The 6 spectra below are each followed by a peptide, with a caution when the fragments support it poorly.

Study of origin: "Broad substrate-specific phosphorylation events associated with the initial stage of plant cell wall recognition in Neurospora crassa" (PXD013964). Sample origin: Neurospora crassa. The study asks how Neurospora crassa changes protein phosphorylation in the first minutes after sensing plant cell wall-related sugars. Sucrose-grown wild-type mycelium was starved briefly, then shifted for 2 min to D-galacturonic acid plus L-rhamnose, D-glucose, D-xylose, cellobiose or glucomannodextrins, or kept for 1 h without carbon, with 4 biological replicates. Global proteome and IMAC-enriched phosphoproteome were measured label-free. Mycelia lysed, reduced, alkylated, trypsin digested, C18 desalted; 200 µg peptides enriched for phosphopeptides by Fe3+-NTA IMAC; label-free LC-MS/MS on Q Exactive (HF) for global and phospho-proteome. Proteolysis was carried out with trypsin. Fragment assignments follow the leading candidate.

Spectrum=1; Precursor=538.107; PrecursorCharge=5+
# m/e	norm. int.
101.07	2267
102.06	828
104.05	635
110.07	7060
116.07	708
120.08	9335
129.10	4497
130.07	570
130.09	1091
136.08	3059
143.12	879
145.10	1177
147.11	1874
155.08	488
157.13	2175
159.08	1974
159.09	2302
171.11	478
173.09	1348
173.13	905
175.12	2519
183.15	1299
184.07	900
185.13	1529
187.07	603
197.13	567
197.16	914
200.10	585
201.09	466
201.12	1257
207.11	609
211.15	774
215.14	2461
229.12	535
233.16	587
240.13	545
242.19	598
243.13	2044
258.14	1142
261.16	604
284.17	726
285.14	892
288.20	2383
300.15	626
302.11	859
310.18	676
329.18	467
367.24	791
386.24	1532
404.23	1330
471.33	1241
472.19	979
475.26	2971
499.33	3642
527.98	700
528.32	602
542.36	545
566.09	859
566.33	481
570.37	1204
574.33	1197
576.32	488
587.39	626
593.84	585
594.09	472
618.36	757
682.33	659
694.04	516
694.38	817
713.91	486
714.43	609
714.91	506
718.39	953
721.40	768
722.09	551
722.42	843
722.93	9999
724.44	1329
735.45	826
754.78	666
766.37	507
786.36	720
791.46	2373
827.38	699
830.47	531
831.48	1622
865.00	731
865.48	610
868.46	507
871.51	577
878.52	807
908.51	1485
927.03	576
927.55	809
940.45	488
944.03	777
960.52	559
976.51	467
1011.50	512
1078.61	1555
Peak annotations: 101.07 [immonium Q] | 110.07 [immonium H] | 120.08 [immonium F] | 175.12 [y1] | 240.13 [LSG-H2O internal] | 242.19 [b2] | 258.14 [LSG internal] | 329.18 [SGLA internal] | 367.24 [PLR internal] | 386.24 [b4] | 404.23 [y3] | 471.33 [a5] | 475.26 [y4] | 499.33 [b5] | 527.98 [y13³⁺] | 542.36 [a6] | 570.37 [b6] | 574.33 [y5] | 713.91 [y12-H2O²⁺] | 721.40 [y6] | 722.93 [y12²⁺] | 791.46 [y13²⁺] | 865.00 [y14²⁺] | 868.46 [y7] | 908.51 [y15²⁺] | 944.03 [y16²⁺] | 1078.61 [y9]
Candidates, best first:
#1 KLSGLAQTASFHPLRPLFFVATQR picked at isotope +1 0.98
Theoretical neutral mass: 2684.4915 Da; Bond coverage: 16 of 23; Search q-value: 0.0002; From protein: Ribosome biogenesis protein erb1 (erb1, Q7SEM3); Measured neutral mass: 2685.499 Da (M+1 peak)

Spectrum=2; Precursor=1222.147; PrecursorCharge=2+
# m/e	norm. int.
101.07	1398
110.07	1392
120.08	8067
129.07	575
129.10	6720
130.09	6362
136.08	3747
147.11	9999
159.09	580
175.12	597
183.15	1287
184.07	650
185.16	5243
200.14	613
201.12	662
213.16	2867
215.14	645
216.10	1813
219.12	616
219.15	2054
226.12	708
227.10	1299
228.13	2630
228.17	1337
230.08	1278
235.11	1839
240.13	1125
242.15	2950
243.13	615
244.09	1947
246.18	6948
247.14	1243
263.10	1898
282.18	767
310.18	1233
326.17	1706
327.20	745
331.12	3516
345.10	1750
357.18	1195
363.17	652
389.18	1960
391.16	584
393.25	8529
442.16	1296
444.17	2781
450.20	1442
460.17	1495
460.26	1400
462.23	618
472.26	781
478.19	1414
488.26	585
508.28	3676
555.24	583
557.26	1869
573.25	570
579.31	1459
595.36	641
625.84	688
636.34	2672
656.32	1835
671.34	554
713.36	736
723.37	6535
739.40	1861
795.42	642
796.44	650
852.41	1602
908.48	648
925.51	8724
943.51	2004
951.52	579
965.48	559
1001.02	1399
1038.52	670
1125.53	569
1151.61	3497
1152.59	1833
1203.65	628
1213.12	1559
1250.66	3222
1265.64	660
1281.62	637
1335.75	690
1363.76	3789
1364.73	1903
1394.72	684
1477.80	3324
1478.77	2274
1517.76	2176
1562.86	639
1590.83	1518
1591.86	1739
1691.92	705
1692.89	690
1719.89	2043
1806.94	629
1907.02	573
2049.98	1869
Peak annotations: 101.07 [GA-CO internal] | 120.08 [immonium F] | 129.07 [GA internal] | 129.10 [y1-H2O] | 130.09 [y1-NH3] | 147.11 [y1] | 185.16 [a2] | 200.14 [LN-CO internal] | 213.16 [b2] | 215.14 [LE-CO internal] | 216.10 [SGA internal] | 219.15 [FV-CO internal] | 227.10 [PE internal] | 228.13 [LN internal] | 228.17 [y2-H2O] | 230.08 [ND internal] | 235.11 [DF-CO internal] | 243.13 [LE internal] | 244.09 [GAD internal] | 246.18 [y2] | 247.14 [FV internal] | 263.10 [DF internal] | 310.18 [b3-NH3] | 326.17 [PEV internal] | 327.20 [b3] | 331.12 [SGAD internal] | 345.10 [NDD internal] | 357.18 [NLE internal] | 391.16 [GADF internal] | 393.25 [y3] | 444.17 [VNDD internal] | 508.28 [y4] | 557.26 [b5] | 579.31 [y5] | 625.84 [b11²⁺] | 636.34 [y6] | 656.32 [b6] | 723.37 [y7] | 739.40 [b13²⁺] | 852.41 [y8] | 908.48 [b8-NH3] | 925.51 [b8] | 943.51 [y17²⁺] | 965.48 [y9] | 1151.61 [b10] | 1213.12 [precursor-NH3²⁺] | 1250.66 [b11] | 1335.75 [a12] | 1363.76 [b12] | 1477.80 [b13] | 1806.94 [b16]
Candidates, best first:
#1 IVNDDVLRPEVLNLESGADFVK picked at isotope +1 0.99
Theoretical neutral mass: 2441.2802 Da; Bond coverage: 17 of 21; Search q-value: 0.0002; From protein: Phosphoacetylglucosamine mutase (NCU07458, Q7SD48); Measured neutral mass: 2442.279 Da (M+1 peak)

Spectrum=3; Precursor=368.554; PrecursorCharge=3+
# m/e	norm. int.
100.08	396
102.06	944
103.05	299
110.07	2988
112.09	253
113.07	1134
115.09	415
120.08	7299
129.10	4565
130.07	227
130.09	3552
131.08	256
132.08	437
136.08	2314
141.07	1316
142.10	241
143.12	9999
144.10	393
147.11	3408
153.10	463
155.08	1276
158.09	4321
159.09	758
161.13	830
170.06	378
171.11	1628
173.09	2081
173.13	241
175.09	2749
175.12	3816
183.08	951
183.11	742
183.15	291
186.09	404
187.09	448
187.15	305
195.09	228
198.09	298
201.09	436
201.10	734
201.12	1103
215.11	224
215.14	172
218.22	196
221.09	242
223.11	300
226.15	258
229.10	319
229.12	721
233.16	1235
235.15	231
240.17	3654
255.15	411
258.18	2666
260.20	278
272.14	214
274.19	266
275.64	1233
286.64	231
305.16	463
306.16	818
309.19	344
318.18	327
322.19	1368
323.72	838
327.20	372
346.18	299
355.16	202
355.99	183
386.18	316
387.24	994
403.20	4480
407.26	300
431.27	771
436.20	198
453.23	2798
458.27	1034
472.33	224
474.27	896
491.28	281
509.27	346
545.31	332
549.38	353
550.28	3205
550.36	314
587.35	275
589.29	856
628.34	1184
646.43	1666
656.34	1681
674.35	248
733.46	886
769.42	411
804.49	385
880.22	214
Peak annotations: 102.06 [immonium E] | 120.08 [immonium F] | 129.10 [y1-H2O] | 130.09 [y1-NH3] | 143.12 [a2] | 147.11 [y1] | 153.10 [b2-H2O] | 171.11 [b2] | 260.20 [y2] | 309.19 [SPK[+14.0157]-H2O internal] | 323.72 [y5²⁺] | 327.20 [SPK[+14.0157] internal] | 387.24 [PK[+14.0157]F internal] | 407.26 [y3] | 458.27 [y8-H2O²⁺] | 474.27 [SPK[+14.0157]F internal] | 549.38 [y4] | 646.43 [y5] | 733.46 [y6] | 804.49 [y7]
Candidates, best first:
#1 AVEASPK[+14.0157]FIK 0.90
Theoretical neutral mass: 1102.6386 Da; Bond coverage: 8 of 9; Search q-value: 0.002; From protein: Elongation factor 1-alpha (tef-1, Q01372); Measured neutral mass: 1102.640 Da

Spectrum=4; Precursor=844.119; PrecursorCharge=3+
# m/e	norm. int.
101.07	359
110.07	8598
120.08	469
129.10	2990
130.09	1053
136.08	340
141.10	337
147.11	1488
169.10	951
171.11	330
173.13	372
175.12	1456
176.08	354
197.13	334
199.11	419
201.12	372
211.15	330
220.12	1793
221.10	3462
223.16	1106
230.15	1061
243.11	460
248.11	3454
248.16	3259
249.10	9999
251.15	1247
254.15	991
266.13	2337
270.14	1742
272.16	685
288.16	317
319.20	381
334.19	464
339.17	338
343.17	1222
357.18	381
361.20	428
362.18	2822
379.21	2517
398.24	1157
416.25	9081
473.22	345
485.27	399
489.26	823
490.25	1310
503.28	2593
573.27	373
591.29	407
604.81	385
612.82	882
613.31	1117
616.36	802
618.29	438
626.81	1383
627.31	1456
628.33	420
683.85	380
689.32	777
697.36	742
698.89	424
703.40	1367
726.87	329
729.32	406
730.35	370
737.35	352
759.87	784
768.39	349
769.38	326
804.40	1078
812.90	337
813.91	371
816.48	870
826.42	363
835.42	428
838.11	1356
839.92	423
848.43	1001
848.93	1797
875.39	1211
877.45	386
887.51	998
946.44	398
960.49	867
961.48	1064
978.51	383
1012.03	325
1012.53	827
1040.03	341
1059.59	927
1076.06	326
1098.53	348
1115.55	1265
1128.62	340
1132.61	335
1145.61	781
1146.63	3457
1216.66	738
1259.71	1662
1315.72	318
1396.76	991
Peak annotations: 101.07 [a1] | 110.07 [immonium H] | 129.10 [y1-H2O] | 130.09 [y1-NH3] | 141.10 [PA-CO internal] | 147.11 [y1] | 169.10 [PA internal] | 173.13 [SL-CO internal] | 201.12 [SL internal] | 223.16 [HL-CO internal] | 230.15 [y2-H2O] | 248.11 [b2-H2O] | 248.16 [y2] | 249.10 [b2-NH3] | 251.15 [HL internal] | 254.15 [ALS-H2O internal] | 266.13 [b2] | 270.14 [PAT internal] | 272.16 [ALS internal] | 288.16 [SSL internal] | 319.20 [y3] | 339.17 [b6-H2O²⁺] | 357.18 [SPAT internal] | 361.20 [b3-H2O] | 362.18 [b3-NH3] | 379.21 [b3] | 398.24 [y4-H2O] | 416.25 [y4] | 485.27 [y5-H2O] | 489.26 [b4-H2O] | 490.25 [b4-NH3] | 503.28 [y5] | 591.29 [b5-NH3] | 616.36 [y6] | 626.81 [b11-H2O²⁺] | 627.31 [b11-NH3²⁺] | 683.85 [b12-NH3²⁺] | 698.89 [y14²⁺] | 703.40 [y7] | 726.87 [b13-H2O²⁺] | 812.90 [b15-H2O²⁺] | 816.48 [y8] | 838.11 [precursor-NH3³⁺] | 848.43 [b16-H2O²⁺] | 848.93 [b16-NH3²⁺] | 877.45 [b8-H2O] | 887.51 [y9] | 978.51 [b9-H2O] | 1012.03 [y20²⁺] | 1012.53 [y20²⁺ 13C] | 1059.59 [y11] | 1076.06 [y21²⁺] | 1115.55 [b10-H2O] | 1128.62 [y12-H2O] | 1132.61 [y22²⁺] | 1146.63 [y12] | 1259.71 [y13] | 1396.76 [y14]
Candidates, best first:
#1 QHLQTSSLTHHLSTAALSLSPATK picked at isotope +1 0.99
Theoretical neutral mass: 2528.3347 Da; Bond coverage: 16 of 23; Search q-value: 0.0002; From protein: Nitrite reductase [NAD(P)H] (nit-6, P38681); Measured neutral mass: 2529.335 Da (M+1 peak)

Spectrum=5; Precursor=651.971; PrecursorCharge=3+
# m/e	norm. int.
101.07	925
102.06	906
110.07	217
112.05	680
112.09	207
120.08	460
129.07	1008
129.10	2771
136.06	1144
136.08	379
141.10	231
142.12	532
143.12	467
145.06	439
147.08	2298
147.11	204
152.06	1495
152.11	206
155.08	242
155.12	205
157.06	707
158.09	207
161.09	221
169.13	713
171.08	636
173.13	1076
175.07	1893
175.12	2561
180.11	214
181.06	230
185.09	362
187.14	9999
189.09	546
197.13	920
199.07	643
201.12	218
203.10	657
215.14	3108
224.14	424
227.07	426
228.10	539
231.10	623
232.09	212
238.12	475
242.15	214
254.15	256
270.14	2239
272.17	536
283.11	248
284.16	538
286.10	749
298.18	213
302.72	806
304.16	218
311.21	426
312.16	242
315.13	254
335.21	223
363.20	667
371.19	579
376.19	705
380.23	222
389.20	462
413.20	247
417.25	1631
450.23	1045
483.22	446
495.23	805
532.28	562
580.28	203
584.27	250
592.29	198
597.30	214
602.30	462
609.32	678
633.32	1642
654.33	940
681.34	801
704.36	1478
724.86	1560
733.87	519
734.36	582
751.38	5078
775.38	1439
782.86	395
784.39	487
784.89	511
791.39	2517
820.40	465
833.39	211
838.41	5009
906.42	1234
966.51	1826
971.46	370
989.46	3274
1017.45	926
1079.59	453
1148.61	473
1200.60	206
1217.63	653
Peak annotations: 112.09 [immonium R-NH3] | 120.08 [immonium F] | 147.08 [a2] | 157.06 [b2-H2O] | 158.09 [y1-NH3] | 175.07 [b2] | 175.12 [y1] | 232.09 [SGS internal] | 270.14 [b3-H2O] | 363.20 [y3] | 371.19 [b4-H2O] | 376.19 [y7²⁺] | 389.20 [b4] | 450.23 [y4] | 580.28 [y5-NH3] | 597.30 [y5] | 654.33 [y6] | 733.87 [y15-H3PO4²⁺] | 734.36 [y7-NH3] | 751.38 [y7] | 782.86 [y15²⁺] | 784.39 [y16-H3PO4²⁺] | 784.89 [y16-H3PO4²⁺ 13C] | 820.40 [y8-H2O] | 833.39 [y16²⁺] | 838.41 [y8] | 966.51 [y9] | 1079.59 [y10] | 1148.61 [y11-H3PO4]
Candidates, best first:
#1 SSLTSGSSS[+79.9663]IKSPGFSTSR picked at isotope +1 0.35
#2 SSLTS[+79.9663]GSSSIKSPGFSTSR picked at isotope +1 0.25
#3 SSLTSGS[+79.9663]SSIKSPGFSTSR picked at isotope +1 0.20
#4 SSLTSGSS[+79.9663]SIKSPGFSTSR picked at isotope +1 0.15
Too few site-determining ions to place the modification firmly.
From protein: DUF1688-domain-containing protein (NCU01240, V5IMX0); Measured neutral mass: 1952.891 Da (M+1 peak)

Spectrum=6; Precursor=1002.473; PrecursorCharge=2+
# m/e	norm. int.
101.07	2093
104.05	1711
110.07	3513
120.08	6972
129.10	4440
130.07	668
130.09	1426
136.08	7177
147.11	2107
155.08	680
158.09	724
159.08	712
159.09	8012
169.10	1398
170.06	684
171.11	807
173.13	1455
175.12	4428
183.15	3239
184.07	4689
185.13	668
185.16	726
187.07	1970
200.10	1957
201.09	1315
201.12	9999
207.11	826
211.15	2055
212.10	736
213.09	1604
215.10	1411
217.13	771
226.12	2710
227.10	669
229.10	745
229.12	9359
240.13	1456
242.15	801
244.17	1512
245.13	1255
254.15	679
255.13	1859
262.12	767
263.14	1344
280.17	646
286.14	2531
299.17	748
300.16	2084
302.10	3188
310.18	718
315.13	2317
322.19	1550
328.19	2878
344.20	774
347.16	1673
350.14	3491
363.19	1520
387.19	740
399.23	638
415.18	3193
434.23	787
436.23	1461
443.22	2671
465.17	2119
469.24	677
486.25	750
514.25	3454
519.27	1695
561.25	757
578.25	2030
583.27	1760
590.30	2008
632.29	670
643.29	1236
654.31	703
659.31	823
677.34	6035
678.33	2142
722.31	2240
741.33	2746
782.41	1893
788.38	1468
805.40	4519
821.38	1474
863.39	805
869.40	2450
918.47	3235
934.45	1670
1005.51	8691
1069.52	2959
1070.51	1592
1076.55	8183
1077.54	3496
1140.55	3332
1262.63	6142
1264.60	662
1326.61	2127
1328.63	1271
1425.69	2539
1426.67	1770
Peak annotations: 101.07 [immonium Q] | 104.05 [immonium M] | 120.08 [immonium F] | 136.08 [immonium Y] | 158.09 [y1-NH3] | 159.09 [immonium W] | 175.12 [y1] | 201.12 [a2] | 229.12 [b2] | 286.14 [VDA internal] | 310.18 [b3-H2O] | 322.19 [y2] | 328.19 [b3] | 350.14 [DAY internal] | 399.23 [LVDA internal] | 436.23 [y3] | 443.22 [b4] | 486.25 [a5] | 514.25 [b5] | 519.27 [y4-CH4SO] | 583.27 [y4] | 590.30 [y5-CH4SO] | 654.31 [y5] | 659.31 [b6-H2O] | 677.34 [y6-CH4SO] | 741.33 [y6] | 805.40 [y7-CH4SO] | 863.39 [b7] | 869.40 [y7] | 934.45 [b8] | 1005.51 [y9-CH4SO] | 1069.52 [y9] | 1076.55 [y10-CH4SO] | 1140.55 [y10] | 1262.63 [y11-CH4SO] | 1326.61 [y11] | 1425.69 [y12-CH4SO]
Candidates, best first:
#1 DLVDAYWASLQSAM[+15.9949]NFR picked at isotope +1 0.99
Theoretical neutral mass: 2001.9255 Da; Bond coverage: 14 of 16; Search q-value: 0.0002; From protein: Carbamoyl phosphate synthase arginine-specific large chain, mitochondrial (arg-3, Q7SH52); Measured neutral mass: 2002.931 Da (M+1 peak)